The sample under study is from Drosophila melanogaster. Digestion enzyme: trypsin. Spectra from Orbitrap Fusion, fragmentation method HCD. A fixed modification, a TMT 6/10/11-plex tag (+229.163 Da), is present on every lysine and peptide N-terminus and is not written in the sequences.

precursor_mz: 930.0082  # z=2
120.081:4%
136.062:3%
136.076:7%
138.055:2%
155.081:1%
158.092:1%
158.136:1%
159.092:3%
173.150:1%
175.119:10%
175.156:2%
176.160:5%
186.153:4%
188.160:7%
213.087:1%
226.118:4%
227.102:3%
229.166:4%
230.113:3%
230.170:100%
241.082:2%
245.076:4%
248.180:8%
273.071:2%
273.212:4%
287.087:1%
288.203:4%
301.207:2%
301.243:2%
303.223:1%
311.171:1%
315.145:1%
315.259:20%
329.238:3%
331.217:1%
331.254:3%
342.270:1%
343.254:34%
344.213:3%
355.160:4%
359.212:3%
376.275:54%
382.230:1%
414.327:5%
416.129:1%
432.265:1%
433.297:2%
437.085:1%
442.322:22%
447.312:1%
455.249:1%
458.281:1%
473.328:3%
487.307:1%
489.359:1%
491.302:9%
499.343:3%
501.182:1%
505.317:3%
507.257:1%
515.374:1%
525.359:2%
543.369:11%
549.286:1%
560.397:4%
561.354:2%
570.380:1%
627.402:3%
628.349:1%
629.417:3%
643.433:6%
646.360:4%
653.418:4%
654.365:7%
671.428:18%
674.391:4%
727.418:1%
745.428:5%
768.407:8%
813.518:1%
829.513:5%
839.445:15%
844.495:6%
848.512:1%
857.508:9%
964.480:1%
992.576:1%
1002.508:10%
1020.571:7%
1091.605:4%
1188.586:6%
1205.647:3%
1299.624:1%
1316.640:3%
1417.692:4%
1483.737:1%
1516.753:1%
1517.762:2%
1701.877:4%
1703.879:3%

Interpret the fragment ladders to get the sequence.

The precursor has m/z 930.0082 and charge 2+, which gives a neutral mass of 1858.002 Da.

The y ladder begins at 19.018 (water plus a proton) and is read from the C-terminus:
y1 376.275: +357.257 = K(+229.16)
y2 491.302: +115.027 = D
y3 654.365: +163.063 = Y
y4 768.407: +114.042 = N
y5 839.445: +71.038 = A
y6 1002.508: +163.063 = Y
y7 1188.586: +186.078 = W
y8 1316.640: +128.054 = Q
y9 1417.692: +101.052 = T
y10 1516.753: +99.061 = V
The whole peptide (MH+) lies 342.26 above the last y ion, matching L/I with the terminal +229.16

b series, N-terminal residue first, counted from a proton (1.007):
b1 343.254: +342.247 = L/I with the terminal +229.16
b2 442.322: +99.068 = V
b3 543.369: +101.047 = T
b4 671.428: +128.059 = Q
b5 857.508: +186.080 = W
b6 1020.571: +163.063 = Y
b7 1091.605: +71.034 = A
b8 1205.647: +114.042 = N
b10 1483.737: +278.090 = a gap that may be D + Y, or F + M, or M + M(+15.99) (this step gives no order)
Interval from the last b ion to the full peptide (MH+ less H2O): 357.26 = K(+229.16)

Match = IVTQWYANYDK, mass (calc.) = 1858.003 Da. Caveat: nothing in these steps tells L from I.

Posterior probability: 0.99
Peak identities:
136.08,imm. Y
159.09,imm. W
230.11,internal TQ
230.17,tag ion
315.15,internal QW
315.26,a1
343.25,b1
376.28,y1
414.33,a2
442.32,b2
491.30,y2
515.37,a3
525.36,b3-H2O
543.37,b3
643.43,a4
653.42,b4-H2O
654.37,y3
671.43,b4
768.41,y4
829.51,a5
839.45,y5
857.51,b5
992.58,a6
1002.51,y6
1020.57,b6
1091.61,b7
1188.59,y7
1205.65,b8
1299.62,y8-NH3
1316.64,y8
1417.69,y9
1483.74,b10
1516.75,y10
1517.76,y10 M+1